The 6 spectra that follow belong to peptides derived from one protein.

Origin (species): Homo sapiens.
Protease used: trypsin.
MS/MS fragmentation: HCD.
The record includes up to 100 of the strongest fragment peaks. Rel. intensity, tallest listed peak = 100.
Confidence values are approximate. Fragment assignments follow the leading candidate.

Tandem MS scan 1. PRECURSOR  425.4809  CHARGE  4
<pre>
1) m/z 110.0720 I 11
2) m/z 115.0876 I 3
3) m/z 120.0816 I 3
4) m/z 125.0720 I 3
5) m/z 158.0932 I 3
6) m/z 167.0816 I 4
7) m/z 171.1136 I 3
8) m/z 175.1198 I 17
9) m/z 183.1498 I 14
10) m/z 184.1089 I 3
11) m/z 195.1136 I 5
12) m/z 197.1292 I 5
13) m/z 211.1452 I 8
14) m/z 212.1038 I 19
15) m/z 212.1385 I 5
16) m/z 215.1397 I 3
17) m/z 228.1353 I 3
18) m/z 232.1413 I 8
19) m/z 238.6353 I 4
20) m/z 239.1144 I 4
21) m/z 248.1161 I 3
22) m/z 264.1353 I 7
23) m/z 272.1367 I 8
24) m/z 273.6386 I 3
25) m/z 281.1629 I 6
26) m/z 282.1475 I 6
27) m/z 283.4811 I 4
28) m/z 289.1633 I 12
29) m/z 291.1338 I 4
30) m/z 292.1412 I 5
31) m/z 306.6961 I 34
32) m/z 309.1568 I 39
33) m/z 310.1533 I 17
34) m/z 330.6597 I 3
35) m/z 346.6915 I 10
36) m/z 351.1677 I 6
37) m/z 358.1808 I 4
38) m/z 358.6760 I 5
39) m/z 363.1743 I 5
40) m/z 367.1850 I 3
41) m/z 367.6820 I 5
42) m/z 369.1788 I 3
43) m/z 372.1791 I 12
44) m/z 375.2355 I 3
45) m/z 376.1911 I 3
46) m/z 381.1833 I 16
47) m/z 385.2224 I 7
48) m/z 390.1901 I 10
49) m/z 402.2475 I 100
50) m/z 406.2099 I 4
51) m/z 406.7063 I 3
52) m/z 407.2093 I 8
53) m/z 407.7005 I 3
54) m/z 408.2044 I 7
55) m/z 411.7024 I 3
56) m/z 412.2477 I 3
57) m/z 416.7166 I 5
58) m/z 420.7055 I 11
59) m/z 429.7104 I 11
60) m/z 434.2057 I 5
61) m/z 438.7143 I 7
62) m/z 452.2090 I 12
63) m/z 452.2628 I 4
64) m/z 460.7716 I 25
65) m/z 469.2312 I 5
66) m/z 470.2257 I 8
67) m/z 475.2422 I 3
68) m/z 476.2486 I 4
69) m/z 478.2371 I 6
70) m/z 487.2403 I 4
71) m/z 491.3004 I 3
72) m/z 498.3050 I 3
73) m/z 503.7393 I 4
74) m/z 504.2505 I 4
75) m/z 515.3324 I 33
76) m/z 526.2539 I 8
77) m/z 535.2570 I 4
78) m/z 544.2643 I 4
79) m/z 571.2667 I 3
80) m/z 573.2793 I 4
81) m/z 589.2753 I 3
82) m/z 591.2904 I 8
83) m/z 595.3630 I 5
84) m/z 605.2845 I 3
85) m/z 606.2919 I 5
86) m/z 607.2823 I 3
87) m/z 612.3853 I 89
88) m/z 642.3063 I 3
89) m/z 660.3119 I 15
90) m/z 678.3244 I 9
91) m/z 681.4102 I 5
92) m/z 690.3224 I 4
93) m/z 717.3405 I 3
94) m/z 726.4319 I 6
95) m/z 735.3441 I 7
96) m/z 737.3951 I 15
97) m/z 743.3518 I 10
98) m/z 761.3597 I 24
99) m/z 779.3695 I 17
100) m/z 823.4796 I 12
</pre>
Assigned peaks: y1 +R 175.1198, y2 +N 289.1633, y3 +L 402.2475, y4 +L 515.3324, y5 +P 612.3853, y5^2 306.6961, y6 +N 726.4319, y7 +P 823.4796, y7^2 412.2477, y8^2 +P 460.7716, b3 +ATH 310.1533, b4 +P 407.2093, b6 +PS 591.2904, b7 +S 678.3244, b8 +T 779.3695, b8^2 390.1901, b9^2 +P 438.7143, b10^2 +P 487.2403, b11^2 +N 544.2643, y1-17 158.0932, y2-17 272.1367, y3-17 385.2224, y4-17 498.3050, y5-17 595.3630, y8-17^2 452.2628, b3-18 292.1412, b6-18 573.2793, b7-18 660.3119, b7-18^2 330.6597, b8-18 761.3597, b8-18^2 381.1833, b9-18^2 429.7104, b10-18^2 478.2371, b11-18^2 535.2570, PL-28 internal 183.1498, PN-28 internal 184.1089, PP internal 195.1136, PL internal 211.1452, PN internal 212.1038, LN internal 228.1353, TH internal 239.1144, PPS-18 internal 264.1353, PPS internal 282.1475, PPN internal 309.1568, PPSS internal 369.1788, PPNP internal 406.2099, PPSST internal 470.2257, imm. H 110.0720
ID: ATHPPSSTPPNPLLNR [confident]

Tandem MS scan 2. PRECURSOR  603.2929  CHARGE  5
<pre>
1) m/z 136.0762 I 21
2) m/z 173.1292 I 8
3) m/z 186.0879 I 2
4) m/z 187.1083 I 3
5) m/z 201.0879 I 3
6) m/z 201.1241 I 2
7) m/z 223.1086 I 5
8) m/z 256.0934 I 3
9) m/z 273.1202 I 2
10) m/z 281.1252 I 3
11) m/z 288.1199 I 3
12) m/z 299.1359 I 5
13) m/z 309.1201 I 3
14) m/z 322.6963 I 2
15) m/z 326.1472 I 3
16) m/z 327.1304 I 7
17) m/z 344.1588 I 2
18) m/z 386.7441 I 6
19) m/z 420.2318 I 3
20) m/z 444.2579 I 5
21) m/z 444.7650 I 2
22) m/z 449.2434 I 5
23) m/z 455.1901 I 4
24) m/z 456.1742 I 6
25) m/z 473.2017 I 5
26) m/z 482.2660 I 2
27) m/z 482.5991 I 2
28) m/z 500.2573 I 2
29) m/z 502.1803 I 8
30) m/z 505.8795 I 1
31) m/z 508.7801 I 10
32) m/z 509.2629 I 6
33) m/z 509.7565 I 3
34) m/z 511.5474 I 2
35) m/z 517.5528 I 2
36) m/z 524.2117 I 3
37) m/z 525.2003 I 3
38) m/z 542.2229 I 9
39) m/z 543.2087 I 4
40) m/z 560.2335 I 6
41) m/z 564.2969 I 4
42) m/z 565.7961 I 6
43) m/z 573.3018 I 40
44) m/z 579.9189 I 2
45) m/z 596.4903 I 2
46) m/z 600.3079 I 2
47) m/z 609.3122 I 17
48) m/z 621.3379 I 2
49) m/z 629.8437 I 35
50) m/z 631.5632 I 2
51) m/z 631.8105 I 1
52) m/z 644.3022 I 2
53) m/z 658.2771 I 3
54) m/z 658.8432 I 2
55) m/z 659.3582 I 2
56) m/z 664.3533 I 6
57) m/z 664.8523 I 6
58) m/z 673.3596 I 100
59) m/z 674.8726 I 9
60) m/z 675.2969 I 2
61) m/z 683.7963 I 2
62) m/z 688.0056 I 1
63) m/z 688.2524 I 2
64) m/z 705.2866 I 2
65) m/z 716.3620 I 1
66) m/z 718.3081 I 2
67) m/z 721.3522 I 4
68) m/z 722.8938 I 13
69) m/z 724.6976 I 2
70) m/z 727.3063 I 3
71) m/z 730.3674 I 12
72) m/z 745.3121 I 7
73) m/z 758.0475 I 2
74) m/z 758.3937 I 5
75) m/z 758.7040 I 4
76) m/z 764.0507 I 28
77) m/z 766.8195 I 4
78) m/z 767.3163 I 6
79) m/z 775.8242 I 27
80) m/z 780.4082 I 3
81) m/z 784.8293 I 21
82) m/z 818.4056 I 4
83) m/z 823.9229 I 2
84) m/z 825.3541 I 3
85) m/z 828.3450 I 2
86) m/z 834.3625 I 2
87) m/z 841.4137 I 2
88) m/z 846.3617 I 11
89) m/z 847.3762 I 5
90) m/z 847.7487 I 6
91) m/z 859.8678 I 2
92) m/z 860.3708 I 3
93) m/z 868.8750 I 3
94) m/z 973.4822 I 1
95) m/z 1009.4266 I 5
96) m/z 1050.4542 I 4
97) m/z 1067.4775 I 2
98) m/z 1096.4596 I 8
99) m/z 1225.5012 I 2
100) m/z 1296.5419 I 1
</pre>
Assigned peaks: y6^2 386.7441, y7^2 +D 444.2579, y8^2 +E 508.7801, y9^2 +E 573.3018, y10^2 +L 629.8437, y10^3 420.2318, y11^2 +S 673.3596, y11^3 449.2434, y12^2 +V 722.8938, y12^3 482.2660, y13^2 +D 780.4082, y14^2 +S 823.9229, y17^2 +PSD 973.4822, y19^3 +SR 730.3674, y20^3 +T 764.0507, y21^3 +Y 818.4056, b2 +QG 186.0879, b3 +S 273.1202, b4 +A 344.1588, b5 +E 473.2017, b6 +S 560.2335, b10 1067.4775, b13^2 +PSD 683.7963, b15^2 +SD 784.8293, b16^2 +V 834.3625, y9-18^2 564.2969, y11-18^2 664.3533, y11-17^2 664.8523, b3-17 256.0934, b4-18 326.1472, b4-17 327.1304, b5-18 455.1901, b5-17 456.1742, b6-18 542.2229, b6-17 543.2087, b7-18 705.2866, b10-17 1050.4542, b14-18^2 718.3081, b15-18^2 775.8242, b16-18^2 825.3541, b17-18^2 868.8750, SL-28 internal 173.1292, VS internal 187.1083, AE internal 201.0879, SL internal 201.1241, SAE internal 288.1199, PSDSD internal 502.1803, imm. Y 136.0762, y12^3 13C 482.5991
ID: QGSAESYTSRPSDSDVSLEEDREALRK [confident]

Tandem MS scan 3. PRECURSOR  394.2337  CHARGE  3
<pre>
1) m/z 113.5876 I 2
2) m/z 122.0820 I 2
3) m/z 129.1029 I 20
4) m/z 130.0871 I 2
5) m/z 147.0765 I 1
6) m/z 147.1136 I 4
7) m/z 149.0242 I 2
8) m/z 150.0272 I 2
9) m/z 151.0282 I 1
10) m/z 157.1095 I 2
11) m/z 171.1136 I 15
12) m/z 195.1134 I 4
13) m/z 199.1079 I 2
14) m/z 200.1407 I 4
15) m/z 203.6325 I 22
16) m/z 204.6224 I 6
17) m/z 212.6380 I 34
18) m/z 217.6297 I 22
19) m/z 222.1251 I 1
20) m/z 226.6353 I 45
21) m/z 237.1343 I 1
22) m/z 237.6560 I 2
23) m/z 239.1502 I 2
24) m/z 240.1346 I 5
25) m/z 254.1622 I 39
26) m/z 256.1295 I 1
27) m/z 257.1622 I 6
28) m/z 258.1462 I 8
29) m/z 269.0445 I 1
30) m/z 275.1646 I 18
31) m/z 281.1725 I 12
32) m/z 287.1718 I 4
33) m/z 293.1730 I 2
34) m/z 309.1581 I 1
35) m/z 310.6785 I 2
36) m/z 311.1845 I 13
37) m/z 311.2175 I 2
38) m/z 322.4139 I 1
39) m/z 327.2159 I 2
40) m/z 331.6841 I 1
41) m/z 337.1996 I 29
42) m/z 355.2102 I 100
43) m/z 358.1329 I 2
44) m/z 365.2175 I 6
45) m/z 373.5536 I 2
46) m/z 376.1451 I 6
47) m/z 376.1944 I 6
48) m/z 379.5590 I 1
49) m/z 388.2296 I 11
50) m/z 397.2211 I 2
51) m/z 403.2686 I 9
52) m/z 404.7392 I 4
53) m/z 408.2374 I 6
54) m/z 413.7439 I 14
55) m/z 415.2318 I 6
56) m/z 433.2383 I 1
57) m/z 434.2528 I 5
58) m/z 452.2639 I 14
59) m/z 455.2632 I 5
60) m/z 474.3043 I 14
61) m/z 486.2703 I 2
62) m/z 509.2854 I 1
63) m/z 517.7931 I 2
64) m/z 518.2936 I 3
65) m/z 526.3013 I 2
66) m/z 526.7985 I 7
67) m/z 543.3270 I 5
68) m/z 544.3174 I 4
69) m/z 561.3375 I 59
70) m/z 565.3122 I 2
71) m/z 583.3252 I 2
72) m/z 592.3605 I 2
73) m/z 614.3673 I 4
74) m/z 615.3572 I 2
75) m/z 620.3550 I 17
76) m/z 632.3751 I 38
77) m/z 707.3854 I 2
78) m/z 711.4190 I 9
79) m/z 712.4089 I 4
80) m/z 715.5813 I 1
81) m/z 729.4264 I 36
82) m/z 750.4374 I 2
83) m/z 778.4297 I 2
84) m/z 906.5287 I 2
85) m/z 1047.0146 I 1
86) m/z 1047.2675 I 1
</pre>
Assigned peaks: y1 +K 147.1136, y3 +KQ 403.2686, y4 +A 474.3043, y4^2 237.6560, y5 +S 561.3375, y5^2 281.1725, y6 +A 632.3751, y7 +P 729.4264, y7^2 365.2175, y8^2 +P 413.7439, b2 +RP 254.1622, b3 +T 355.2102, b4 +P 452.2639, b4^2 226.6353, b5^2 +P 275.1646, b6 +A 620.3550, b6^2 310.6785, b7 +S 707.3854, b8 +A 778.4297, b10^2 +KQ 517.7931, y1-18 129.1029, y1-17 130.0871, y2-18 257.1622, y2-17 258.1462, y5-18 543.3270, y6-18 614.3673, y7-18 711.4190, y8-18^2 404.7392, y9-18^2 455.2632, b2-17 237.1343, b3-18 337.1996, b4-18 434.2528, b4-18^2 217.6297, a3 327.2159, a6 592.3605, parent-18^3 388.2296, PT-28 internal 171.1136, PP internal 195.1134, PT internal 199.1079, AK internal 200.1407, PAS internal 256.1295, SAK internal 287.1718, SAKQ internal 415.2318, PASAKQ internal 583.3252, b10^2 13C 518.2936
ID: RPTPPASAKQK [confident]

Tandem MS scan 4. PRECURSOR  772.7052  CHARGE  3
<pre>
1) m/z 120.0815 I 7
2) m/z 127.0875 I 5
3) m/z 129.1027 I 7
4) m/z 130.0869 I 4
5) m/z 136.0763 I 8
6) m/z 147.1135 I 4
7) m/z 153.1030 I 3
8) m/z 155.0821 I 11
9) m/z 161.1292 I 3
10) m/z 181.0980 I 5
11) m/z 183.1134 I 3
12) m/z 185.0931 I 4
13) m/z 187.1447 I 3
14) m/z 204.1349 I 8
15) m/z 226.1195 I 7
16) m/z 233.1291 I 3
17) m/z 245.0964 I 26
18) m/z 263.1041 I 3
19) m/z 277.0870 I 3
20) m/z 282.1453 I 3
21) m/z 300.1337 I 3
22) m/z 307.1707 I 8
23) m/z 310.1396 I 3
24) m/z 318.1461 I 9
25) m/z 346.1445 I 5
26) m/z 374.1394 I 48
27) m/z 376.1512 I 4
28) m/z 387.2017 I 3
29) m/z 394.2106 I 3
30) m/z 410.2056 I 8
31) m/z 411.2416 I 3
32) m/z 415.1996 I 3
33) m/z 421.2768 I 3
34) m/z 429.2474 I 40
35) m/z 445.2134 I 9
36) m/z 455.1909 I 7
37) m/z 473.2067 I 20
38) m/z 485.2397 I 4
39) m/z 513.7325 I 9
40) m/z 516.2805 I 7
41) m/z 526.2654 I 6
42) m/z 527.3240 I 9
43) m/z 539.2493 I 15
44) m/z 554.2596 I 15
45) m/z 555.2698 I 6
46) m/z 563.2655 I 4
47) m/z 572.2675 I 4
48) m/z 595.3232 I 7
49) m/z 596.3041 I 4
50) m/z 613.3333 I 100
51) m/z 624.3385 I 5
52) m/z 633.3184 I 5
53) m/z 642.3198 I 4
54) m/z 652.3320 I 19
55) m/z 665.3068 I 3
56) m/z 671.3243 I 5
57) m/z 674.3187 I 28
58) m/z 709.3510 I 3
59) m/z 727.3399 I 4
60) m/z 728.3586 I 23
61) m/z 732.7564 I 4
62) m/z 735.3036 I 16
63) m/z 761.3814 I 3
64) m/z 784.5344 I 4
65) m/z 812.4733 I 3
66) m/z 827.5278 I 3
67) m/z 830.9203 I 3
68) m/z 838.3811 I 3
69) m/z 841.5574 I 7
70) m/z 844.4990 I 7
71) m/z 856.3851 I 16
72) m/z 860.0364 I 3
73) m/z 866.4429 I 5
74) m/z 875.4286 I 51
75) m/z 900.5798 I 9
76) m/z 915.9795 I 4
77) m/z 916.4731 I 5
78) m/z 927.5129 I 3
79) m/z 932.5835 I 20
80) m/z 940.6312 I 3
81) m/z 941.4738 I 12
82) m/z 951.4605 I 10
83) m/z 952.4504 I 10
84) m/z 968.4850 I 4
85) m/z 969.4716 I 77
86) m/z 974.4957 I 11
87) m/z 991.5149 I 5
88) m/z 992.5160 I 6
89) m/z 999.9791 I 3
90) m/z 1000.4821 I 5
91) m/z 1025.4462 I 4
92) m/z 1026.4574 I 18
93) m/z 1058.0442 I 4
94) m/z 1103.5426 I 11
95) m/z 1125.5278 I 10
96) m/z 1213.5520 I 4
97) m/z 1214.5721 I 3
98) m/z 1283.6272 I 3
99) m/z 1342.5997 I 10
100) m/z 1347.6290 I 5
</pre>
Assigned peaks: y1 +K 147.1135, y2 +G 204.1349, y4 +PQ 429.2474, y5 +S 516.2805, y6 +P 613.3333, y6^2 307.1707, y7 +D 728.3586, y8 +F 875.4286, y9 +V 974.4957, y10 +E 1103.5426, y12 +PM(+15.99) 1347.6290, y12^2 674.3187, y17^2 951.4605, y18^2 +P 999.9791, b2 +GP 155.0821, b3 +Y 318.1461, b4 +P 415.1996, b7 +PSQ 727.3399, b8 +E 856.3851, b9 +I 969.4716, b11 +PM(+15.99) 1213.5520, b12 +E 1342.5997, y1-18 129.1027, y1-17 130.0869, y6-18 595.3232, y6-17 596.3041, y12-64 1283.6272, y12-64^2 642.3198, y12-18^2 665.3068, b3-18 300.1337, b8-18 838.3811, b9-17 952.4504, a2 127.0875, a4 387.2017, a9 941.4738, PS internal 185.0931, PQ internal 226.1195, PM(+15.99) internal 245.0964, FD internal 263.1041, M(+15.99)E internal 277.0870, PPS internal 282.1453, PM(+15.99)E internal 374.1394, PPSQ internal 410.2056, YPPS internal 445.2134, PM(+15.99)EV internal 473.2067, PPSQE internal 539.2493, PPSQEI internal 652.3320, PM(+15.99)EVFD internal 735.3036, imm. F 120.0815, imm. Y 136.0763, y18^2 13C 1000.4821
ID: GPYPPSQEIPM(+15.99)EVFDPSPQGK [confident]

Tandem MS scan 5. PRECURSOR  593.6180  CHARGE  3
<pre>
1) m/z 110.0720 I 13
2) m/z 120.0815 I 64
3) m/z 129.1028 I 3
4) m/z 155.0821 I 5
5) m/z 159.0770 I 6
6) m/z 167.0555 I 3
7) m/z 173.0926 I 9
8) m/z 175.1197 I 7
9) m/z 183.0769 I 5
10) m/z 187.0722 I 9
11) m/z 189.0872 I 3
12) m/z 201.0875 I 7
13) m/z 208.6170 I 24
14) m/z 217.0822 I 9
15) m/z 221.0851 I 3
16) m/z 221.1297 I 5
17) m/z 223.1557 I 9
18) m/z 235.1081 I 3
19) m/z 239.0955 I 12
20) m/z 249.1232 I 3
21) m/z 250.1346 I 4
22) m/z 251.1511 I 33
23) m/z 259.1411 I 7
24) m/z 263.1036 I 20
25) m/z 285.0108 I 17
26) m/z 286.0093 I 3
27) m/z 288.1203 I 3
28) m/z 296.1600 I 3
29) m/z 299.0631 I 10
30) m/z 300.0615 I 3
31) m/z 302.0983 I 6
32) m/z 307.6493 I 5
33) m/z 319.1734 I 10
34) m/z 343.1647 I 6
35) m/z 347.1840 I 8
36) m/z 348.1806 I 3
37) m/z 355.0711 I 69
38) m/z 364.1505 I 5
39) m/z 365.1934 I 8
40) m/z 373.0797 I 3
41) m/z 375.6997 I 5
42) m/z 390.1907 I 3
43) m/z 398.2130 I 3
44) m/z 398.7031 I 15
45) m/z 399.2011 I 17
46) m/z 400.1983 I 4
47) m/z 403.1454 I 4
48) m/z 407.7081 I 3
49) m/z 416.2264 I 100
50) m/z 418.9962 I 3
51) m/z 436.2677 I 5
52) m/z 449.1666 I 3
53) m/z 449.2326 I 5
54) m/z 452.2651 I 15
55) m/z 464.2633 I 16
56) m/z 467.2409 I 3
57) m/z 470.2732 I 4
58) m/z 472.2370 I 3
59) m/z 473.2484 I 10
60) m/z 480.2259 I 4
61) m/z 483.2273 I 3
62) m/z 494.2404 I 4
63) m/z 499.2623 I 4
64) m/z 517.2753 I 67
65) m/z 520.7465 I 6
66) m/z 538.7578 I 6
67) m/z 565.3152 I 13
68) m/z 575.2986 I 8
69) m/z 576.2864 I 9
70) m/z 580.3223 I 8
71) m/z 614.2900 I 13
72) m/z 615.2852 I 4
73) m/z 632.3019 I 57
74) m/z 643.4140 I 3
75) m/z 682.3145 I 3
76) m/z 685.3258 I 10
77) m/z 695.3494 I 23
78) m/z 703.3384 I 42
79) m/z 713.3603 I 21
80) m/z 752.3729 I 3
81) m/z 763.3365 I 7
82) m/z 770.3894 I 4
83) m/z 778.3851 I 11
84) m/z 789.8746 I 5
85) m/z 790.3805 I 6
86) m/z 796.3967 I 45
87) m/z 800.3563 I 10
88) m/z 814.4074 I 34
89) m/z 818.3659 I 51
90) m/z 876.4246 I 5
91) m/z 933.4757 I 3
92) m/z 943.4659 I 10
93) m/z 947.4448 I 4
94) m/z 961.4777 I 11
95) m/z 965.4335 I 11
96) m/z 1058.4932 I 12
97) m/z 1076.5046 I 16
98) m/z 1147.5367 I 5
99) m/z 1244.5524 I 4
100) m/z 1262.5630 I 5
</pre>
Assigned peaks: y1 +R 175.1197, y3 +GS 319.1734, y4 +P 416.2264, y4^2 208.6170, y5 +T 517.2753, y5^2 259.1411, y6 +D 632.3019, y7 +A 703.3384, y8 +D 818.3659, y9 +F 965.4335, b4 470.2732, b6 +QD 713.3603, b7 +T 814.4074, b7^2 407.7081, b8 +F 961.4777, b9 +D 1076.5046, b9^2 538.7578, b10 +A 1147.5367, b11 +D 1262.5630, b12^2 +T 682.3145, y4-18 398.2130, y4-17 399.2011, y5-18 499.2623, y5-18^2 250.1346, y6-18 614.2900, y6-18^2 307.6493, y7-18 685.3258, y7-18^2 343.1647, y8-18 800.3563, b3-18 296.1600, b4-18 452.2651, b5-18 580.3223, b6-18 695.3494, b6-18^2 348.1806, b7-18 796.3967, b7-18^2 398.7031, b8-18 943.4659, b8-18^2 472.2370, b9-18 1058.4932, b11-18 1244.5524, a8 933.4757, PG internal 155.0821, DA-28 internal 159.0770, DA internal 187.0722, DT-28 internal 189.0872, DT internal 217.0822, TF-28 internal 221.1297, FD-28 internal 235.1081, TF internal 249.1232, FD internal 263.1036, ADT internal 288.1203, DAD internal 302.0983, DTF internal 364.1505, RQD internal 400.1983, DADT internal 403.1454, FDAD internal 449.1666, imm. F 120.0815
ID: (+42.01)-ALSRQDTFDADTPGSR [probable]

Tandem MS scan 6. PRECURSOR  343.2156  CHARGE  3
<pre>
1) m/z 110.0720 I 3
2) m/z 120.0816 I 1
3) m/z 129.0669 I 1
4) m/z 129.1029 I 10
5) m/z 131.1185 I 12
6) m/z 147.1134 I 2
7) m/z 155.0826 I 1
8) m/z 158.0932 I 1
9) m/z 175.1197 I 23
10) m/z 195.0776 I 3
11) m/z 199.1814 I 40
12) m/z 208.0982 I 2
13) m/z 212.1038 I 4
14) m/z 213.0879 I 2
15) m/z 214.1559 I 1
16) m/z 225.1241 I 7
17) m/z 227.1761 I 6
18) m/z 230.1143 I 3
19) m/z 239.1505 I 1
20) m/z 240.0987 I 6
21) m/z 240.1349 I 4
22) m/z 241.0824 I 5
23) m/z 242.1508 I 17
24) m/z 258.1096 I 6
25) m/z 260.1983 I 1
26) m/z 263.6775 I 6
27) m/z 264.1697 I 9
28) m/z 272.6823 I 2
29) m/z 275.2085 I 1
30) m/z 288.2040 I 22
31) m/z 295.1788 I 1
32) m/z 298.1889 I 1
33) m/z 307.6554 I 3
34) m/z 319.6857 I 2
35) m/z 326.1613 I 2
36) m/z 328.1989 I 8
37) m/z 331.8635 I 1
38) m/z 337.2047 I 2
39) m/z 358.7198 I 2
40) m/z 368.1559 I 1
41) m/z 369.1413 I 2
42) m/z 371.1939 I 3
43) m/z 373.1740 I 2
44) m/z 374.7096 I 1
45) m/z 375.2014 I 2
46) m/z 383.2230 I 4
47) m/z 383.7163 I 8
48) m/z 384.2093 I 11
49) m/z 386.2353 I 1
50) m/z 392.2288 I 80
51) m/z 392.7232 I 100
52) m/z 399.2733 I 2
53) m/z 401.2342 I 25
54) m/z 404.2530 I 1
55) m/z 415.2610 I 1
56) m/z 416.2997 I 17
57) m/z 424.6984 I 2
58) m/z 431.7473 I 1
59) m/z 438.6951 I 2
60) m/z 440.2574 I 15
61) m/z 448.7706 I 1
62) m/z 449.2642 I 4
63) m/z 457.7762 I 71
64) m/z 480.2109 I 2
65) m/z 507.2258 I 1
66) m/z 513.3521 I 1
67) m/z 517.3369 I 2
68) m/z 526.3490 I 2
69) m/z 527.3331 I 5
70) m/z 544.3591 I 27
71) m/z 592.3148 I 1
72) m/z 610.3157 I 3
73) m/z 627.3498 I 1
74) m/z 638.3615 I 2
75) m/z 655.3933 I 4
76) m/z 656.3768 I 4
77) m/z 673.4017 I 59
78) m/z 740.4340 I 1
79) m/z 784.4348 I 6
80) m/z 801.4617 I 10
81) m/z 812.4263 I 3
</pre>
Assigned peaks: y1 +R 175.1197, y2 +L 288.2040, y3 +K 416.2997, y4 +Q 544.3591, y4^2 272.6823, y5 +E 673.4017, y5^2 337.2047, y6 +Q 801.4617, y6^2 401.2342, y7^2 +L 457.7762, b2 +LL 227.1761, b6 740.4340, y1-17 158.0932, y3-17 399.2733, y4-18 526.3490, y4-17 527.3331, y4-17^2 264.1697, y5-18 655.3933, y5-17 656.3768, y5-18^2 328.1989, y6-17 784.4348, y6-18^2 392.2288, y6-17^2 392.7232, y7-18^2 448.7706, y7-17^2 449.2642, a2 199.1814, LQ-28 internal 214.1559, QE-28 internal 230.1143, QE-18 internal 240.0987, LQ internal 242.1508, QE internal 258.1096, LQE internal 371.1939
ID: LLQEQKLR [confident]

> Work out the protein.
Voltage-dependent L-type calcium channel subunit beta-1 (CACNB1, Q02641).

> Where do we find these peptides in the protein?
GPYPPSQEIPMEVFDPSPQGK (10-30), QGSAESYTSRPSDSDVSLEEDREALRK (57-83), LLQEQKLR (170-177), RPTPPASAKQK (203-213), ATHPPSSTPPNPLLNR (411-426), ALSRQDTFDADTPGSR (493-508).

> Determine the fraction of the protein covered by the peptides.
Residue count: 99 covered of 598 total (17%).